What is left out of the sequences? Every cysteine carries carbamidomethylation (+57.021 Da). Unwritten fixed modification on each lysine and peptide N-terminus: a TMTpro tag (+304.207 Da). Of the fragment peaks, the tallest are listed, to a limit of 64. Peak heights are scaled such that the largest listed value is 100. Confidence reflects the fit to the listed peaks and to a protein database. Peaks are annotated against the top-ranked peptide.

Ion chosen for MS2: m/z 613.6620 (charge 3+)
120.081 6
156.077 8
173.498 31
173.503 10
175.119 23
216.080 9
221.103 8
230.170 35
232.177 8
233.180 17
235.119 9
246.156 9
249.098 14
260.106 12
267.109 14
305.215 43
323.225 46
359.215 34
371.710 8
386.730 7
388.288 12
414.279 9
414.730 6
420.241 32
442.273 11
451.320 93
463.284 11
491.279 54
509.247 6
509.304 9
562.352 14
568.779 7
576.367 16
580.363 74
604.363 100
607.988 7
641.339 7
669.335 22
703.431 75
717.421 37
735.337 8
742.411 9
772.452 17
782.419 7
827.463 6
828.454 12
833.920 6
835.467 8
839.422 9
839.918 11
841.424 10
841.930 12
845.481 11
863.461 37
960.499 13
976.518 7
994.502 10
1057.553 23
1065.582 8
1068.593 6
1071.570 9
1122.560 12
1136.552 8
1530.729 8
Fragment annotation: y1 +K at 451.320, y2 +E at 580.363, y3 +H at 717.421, y3++ at 359.215, y4 +Q at 845.481, y5 +M at 976.518, y6 +C at 1136.552, y6++ at 568.779, b1 +D at 420.241, b2 +A at 491.279, b3 +I at 604.363, b4 +V at 703.431, b5 +C at 863.461, b6 +M at 994.502, b7 +Q at 1122.560, y2-H2O at 562.352, y4-H2O at 827.463, y4-NH3 at 828.454, y4-NH3++ at 414.730, a2 at 463.284, a3 at 576.367, a5 at 835.467, precursor-NH3+++ at 607.988, int. HE-H2O at 249.098, int. VC at 260.106, int. HE at 267.109, tag ion at 305.215
Sequence: DAIVCMQHEK (secure, 99%)
Modifications: only the fixed ones
Mass error: -1.8 ppm
Intensity explained: 62%
Cleavages seen: 9 of 9
From protein: RB1-inducible coiled-coil protein 1 (Rb1cc1, D3ZHK4)
Protein positions: 920-929
Species: Rattus norvegicus

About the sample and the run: The sample is from Rattus norvegicus. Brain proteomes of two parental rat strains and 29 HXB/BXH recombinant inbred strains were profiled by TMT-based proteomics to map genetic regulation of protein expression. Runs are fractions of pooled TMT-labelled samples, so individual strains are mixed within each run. The proteins underwent trypsin digestion. Acquisition details: instrument Orbitrap Fusion, fragmentation HCD.